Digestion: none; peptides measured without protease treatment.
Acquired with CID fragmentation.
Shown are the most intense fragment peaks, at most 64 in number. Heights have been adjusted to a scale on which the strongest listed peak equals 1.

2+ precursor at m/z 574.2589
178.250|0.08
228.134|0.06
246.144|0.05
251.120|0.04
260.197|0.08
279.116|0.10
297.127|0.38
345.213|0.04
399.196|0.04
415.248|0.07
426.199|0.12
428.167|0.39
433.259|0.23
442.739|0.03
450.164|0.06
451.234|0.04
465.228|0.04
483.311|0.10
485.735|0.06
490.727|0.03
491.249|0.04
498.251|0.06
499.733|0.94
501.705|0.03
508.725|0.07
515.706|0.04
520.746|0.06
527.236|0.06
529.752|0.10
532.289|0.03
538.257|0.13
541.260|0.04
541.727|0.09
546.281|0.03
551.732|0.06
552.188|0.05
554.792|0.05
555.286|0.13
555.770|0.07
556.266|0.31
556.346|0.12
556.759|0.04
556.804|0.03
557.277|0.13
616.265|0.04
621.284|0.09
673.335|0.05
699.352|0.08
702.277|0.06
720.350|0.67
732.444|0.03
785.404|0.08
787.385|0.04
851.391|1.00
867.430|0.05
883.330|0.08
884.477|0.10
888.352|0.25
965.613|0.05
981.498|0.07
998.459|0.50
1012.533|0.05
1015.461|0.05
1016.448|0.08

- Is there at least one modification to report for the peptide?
  No, nothing to report.

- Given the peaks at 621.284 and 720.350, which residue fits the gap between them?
  The residue matching the gap of 99.066 is valine (V), residue mass 99.068.

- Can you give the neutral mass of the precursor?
  The expression (m/z − 1.00728) × 2 evaluates to 1146.503 Da.

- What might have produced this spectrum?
  RFDMAVMFM
Posterior probability: 99%

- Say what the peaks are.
  851.391: b7
499.733: b8^2
720.350: b6
998.459: b8
428.167: y3
297.127: y2
426.199: b7^2
279.116: y2-H2O
621.284: b5
527.236: y4
490.727: b8-H2O^2

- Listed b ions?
  b5, b6, b7 and b8.

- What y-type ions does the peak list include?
  y2, y3 and y4.

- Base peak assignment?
  Ion b7 is the peak at m/z 851.391: the first 7 residues (RFDMAVM), charge 1+.